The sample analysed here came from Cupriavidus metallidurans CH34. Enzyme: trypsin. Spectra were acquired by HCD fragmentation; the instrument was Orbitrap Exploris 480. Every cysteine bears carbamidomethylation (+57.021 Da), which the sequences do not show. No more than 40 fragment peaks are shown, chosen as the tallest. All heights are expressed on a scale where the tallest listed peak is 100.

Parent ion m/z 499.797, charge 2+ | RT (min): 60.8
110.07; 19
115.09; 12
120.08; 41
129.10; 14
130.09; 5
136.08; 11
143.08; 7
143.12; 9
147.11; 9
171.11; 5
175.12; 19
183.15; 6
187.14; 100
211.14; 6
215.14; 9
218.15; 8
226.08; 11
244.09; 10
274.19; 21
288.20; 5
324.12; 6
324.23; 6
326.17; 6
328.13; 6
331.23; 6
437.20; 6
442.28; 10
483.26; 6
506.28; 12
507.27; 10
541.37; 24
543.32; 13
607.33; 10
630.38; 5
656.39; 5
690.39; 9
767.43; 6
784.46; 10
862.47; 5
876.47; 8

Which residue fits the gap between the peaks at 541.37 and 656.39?
That is a gap of 115.02, so it matches aspartate (D) (residue mass 115.03).

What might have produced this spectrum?
TIQDPLLAK
Certainty: high, 99%

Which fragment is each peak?
129.10 = y(1)-18, 130.09 = y(1)-17, 147.11 = y(1), 187.14 = a(2), 215.14 = b(2), 218.15 = y(2), 324.23 = int. PLL, 326.17 = b(3)-17, 331.23 = y(3), 541.37 = y(5), 656.39 = y(6), 767.43 = y(7)-17, 784.46 = y(7)